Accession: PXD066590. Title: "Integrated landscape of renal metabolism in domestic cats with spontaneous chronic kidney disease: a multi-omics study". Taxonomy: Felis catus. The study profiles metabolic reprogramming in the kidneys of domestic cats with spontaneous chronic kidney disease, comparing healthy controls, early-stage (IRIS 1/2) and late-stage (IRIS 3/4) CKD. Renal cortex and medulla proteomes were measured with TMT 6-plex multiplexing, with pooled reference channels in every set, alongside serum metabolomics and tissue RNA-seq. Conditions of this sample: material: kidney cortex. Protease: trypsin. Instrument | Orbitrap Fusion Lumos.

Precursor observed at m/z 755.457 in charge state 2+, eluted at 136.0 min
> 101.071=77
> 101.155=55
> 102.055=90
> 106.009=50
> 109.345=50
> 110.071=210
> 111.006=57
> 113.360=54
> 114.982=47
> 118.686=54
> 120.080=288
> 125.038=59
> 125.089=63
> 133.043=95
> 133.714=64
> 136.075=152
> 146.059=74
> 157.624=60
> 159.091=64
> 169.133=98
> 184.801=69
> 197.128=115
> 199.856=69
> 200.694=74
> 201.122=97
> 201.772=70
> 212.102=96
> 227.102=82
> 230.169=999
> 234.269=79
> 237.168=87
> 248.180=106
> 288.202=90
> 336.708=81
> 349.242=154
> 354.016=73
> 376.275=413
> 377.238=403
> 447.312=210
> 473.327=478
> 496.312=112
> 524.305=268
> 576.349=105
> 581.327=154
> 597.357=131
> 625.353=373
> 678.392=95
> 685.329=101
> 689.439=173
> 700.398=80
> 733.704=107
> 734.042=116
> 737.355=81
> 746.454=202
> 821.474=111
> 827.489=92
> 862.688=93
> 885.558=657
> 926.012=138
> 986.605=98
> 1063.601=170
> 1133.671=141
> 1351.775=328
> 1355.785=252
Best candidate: (tmt)-FFTPVLEAK(tmt)
Posterior probability: 0.99
Runners-up: none
Formula: C68[13C]8H118N12[15N]2O17
Calculated mass: 1508.9008 Da
Matched intensity: 55%
Backbone bonds with an ion: 7 of 8
Protein match: Ammonium transporter Rh type B (RHBG, A0ABI7XDF3)
Location: 410-418
Annotation: 376.275 -> y1 | 447.312 -> y2 | 576.349 -> y3 | 689.439 -> y4 | 885.558 -> y6 | 986.605 -> y7 | 1133.671 -> y8 | 377.238 -> b1 | 524.305 -> b2 | 625.353 -> b3 | 821.474 -> b5 | 1063.601 -> b7 | 336.708 -> y4-NH3^2 | 349.242 -> a1 | 496.312 -> a2 | 597.357 -> a3 | 746.454 -> precursor-H2O^2 | 169.133 -> int PV-CO | 197.128 -> int PV | 102.055 -> Imm-E | 120.080 -> Imm-F | 230.169 -> whole tag